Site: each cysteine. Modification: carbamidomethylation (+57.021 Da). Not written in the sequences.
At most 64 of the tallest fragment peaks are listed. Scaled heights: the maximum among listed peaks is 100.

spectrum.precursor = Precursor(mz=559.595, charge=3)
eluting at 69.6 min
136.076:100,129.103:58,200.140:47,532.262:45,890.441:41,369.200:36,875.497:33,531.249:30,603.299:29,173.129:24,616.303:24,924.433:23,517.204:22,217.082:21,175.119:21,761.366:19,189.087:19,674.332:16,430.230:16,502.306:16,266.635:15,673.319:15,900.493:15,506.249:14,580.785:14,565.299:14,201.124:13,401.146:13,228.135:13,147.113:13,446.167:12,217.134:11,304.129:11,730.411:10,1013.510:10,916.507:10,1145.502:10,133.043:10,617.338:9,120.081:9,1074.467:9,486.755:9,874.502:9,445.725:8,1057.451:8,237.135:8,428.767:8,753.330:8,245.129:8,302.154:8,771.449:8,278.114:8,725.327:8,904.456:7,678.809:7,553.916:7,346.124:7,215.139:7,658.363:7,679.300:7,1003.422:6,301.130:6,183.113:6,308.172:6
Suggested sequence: (pyro)-QGYNAVHYSAAYGHR
ID confidence: 0.99
Could also be: -
PTMs: cyclisation to pyroglutamate on the N-terminus | Matched intensity: 48% | Protein match: Serine/threonine-protein phosphatase 6 regulatory ankyrin repeat subunit A (ANKRD28, O15084) | Residues: 504-518
Fragment annotation: 175.119 is y1; 369.200 is y3; 532.262 is y4; 266.635 is y4^2; 603.299 is y5; 302.154 is y5^2; 674.332 is y6; 761.366 is y7; 924.433 is y8; 531.249 is y9^2; 580.785 is y10^2; 616.303 is y11^2; 673.319 is y12^2; 446.167 is b4; 517.204 is b5; 753.330 is b7; 1003.422 is b9; 1074.467 is b10; 1145.502 is b11; 304.129 is a3; 553.916 is prec-NH3^3; 237.135 is int. VH; 278.114 is int. YN; 301.130 is int. HY; 308.172 is int. AVH; 136.076 is imm Y

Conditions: The sample comes from Homo sapiens. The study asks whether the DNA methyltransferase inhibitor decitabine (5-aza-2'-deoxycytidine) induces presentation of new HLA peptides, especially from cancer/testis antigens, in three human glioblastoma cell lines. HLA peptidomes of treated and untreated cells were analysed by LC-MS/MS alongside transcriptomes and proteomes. Experimental condition: material: glioblastoma cell line cells. Note that fragmentation was by HCD.